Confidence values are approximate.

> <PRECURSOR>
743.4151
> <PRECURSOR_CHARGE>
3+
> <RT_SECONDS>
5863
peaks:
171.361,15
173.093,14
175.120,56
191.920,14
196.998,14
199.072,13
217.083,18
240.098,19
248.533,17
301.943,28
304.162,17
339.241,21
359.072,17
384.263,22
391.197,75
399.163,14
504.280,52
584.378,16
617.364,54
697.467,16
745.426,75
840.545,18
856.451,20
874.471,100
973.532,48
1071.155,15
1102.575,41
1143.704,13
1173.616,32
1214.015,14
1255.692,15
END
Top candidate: (carb)-KIVSLLAASEAEVEQLLSER (0.90)
Modifications: carbamylation on the N-terminus | Theoretical neutral mass: 2227.2060 Da | Share of listed intensity explained: 74% | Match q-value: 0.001 | From protein: Legumain (LGMN, Q99538) | Position in protein: 351-370 | Species: Homo sapiens
Fragment ions: y1 = 175.120; SE-H2O internal = 199.072; SE internal = 217.083; y2 = 304.162; b3 = 384.263; y3 = 391.197; y4 = 504.280; b5 = 584.378; y5 = 617.364; b6 = 697.467; y6 = 745.426; y7-H2O = 856.451; y7 = 874.471; y8 = 973.532; y9 = 1102.575; y10 = 1173.616; b12 = 1255.692

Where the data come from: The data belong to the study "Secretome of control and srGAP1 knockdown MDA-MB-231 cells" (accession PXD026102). The sample is from Homo sapiens. Sample conditions: strain: MDA-MB-231; material: conditioned medium (secretome); health: breast cancer; time: 48 h conditioning. The peptides result from digestion with trypsin. The instrument in this experiment was Q Exactive HF.